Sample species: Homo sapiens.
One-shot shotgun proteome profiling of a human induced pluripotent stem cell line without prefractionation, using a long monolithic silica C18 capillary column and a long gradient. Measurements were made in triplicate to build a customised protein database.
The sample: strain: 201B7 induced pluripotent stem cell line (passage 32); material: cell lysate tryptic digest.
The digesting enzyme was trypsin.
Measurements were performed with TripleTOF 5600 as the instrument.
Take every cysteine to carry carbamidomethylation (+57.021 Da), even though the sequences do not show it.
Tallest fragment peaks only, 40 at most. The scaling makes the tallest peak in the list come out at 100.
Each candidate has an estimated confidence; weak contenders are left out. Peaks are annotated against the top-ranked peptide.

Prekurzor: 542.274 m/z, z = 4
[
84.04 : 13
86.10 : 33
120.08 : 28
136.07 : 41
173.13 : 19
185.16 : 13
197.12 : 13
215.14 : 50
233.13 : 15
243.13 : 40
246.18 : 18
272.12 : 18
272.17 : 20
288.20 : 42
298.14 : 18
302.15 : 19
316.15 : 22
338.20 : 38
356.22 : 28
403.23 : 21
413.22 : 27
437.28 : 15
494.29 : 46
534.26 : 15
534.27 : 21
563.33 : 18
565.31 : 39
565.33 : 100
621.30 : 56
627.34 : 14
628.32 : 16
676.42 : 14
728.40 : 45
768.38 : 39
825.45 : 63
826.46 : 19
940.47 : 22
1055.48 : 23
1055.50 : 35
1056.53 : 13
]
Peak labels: y2 +VK = 246.18, y3^2 +F = 197.12, y4 +T = 494.29, y5 +A = 565.33, y6 +Y = 728.40, y7 +P = 825.45, y7^2 = 413.22, y8 +D = 940.47, y9 +D = 1055.50, y11^2 +TV = 628.32, b2 +EI = 243.13, b3 +L = 356.22, b6 +VGD = 627.34, b3-18 = 338.20, b4-18 = 437.28, a2 = 215.14, int VGD = 272.12, int TVD-18 = 298.14, int TVD = 316.15, imm E-18 = 84.04, imm L/I = 86.10, imm F = 120.08, imm Y = 136.07
Candidate: EILVGDVGQTVDDPYATFVK
Chance of being right: 99%
Mods: none
Molecular formula: C98H152N22O33
Intensity explained: 65%
Cleavages seen: 12 of 19
Taxon: Homo sapiens